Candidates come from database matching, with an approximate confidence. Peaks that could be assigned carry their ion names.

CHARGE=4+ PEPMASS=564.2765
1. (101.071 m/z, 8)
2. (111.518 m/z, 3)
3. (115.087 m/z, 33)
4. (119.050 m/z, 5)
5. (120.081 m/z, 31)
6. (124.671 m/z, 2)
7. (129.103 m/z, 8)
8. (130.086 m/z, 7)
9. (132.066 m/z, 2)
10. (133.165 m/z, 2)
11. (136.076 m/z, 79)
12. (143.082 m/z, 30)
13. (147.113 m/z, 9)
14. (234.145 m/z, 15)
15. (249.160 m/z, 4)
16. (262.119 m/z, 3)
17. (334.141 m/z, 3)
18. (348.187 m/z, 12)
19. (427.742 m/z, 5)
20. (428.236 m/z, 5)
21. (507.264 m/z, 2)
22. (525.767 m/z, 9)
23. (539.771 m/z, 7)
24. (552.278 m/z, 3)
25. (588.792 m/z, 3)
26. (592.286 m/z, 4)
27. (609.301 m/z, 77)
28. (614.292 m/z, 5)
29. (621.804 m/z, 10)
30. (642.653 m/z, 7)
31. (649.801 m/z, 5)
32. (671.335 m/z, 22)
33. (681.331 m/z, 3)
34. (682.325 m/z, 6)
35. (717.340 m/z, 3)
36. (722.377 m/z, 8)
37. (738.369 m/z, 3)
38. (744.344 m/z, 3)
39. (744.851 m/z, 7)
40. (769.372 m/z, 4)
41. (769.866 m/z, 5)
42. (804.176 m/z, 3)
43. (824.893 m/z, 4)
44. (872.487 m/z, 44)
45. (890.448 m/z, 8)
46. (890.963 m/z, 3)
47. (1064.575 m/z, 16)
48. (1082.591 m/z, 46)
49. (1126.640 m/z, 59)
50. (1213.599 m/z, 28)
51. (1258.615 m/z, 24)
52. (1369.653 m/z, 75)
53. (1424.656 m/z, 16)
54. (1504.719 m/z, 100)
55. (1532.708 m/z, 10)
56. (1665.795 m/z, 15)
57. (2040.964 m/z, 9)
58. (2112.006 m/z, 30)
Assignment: none found
Neutral mass: 2253.077 Da

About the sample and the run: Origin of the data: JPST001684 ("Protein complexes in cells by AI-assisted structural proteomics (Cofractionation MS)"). Biological source: Bacillus subtilis subsp. subtilis str. 168. The sample: strain: 168. Protease: trypsin. The measurements were made on Q Exactive.